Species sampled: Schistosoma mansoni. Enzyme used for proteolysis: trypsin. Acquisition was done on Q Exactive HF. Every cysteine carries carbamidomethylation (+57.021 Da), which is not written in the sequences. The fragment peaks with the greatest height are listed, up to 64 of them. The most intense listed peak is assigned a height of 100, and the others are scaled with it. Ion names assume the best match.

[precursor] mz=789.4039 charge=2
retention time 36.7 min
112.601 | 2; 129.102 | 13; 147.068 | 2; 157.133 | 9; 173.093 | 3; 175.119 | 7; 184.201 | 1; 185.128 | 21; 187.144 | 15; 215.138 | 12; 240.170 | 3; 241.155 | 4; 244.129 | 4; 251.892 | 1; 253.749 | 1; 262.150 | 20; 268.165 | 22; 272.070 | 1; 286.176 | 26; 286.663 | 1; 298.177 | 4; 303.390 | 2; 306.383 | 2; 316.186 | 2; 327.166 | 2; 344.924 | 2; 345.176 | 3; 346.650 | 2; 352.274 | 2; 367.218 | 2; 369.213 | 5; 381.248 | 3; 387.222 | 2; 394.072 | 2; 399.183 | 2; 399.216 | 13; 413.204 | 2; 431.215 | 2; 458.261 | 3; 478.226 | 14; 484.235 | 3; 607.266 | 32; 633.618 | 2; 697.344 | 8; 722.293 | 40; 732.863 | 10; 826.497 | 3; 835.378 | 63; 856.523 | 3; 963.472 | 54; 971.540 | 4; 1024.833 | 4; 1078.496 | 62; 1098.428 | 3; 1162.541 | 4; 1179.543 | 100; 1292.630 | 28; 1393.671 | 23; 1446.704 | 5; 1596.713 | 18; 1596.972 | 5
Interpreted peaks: 1179.543 (y10) | 835.378 (y7) | 1078.496 (y9) | 963.472 (y8) | 722.293 (y6) | 607.266 (y5) | 1292.630 (y11) | 286.176 (b3) | 1393.671 (y12) | 268.165 (b3-H2O) | 185.128 (b2) | 262.150 (y2) | 187.144 (internal-TL-CO) | 478.226 (y4) | 215.138 (internal-TL) | 732.863 (y13 2+) | 157.133 (a2) | 697.344 (y12 2+) | 175.119 (y1) | 1446.704 (y13-H2O) | 298.177 (internal-TLT-H2O) | 244.129 (internal-DK) | 971.540 (b9) | 345.176 (internal-TDK) | 381.248 (b4-H2O) | 173.093 (internal-AT) | 458.261 (internal-LTDK) | 431.215 (internal-TLTD) | 387.222 (internal-ATLT) | 316.186 (internal-TLT) | 327.166 (internal-TDK-H2O)
Matches:
#1 IATLTDKIDESESR (99%)
Modifications: none
Molecular formula: C65H112N18O27
Precursor mass error: -0.7 ppm
Explained intensity: 84%
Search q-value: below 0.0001
Protein's organism: Schistosoma mansoni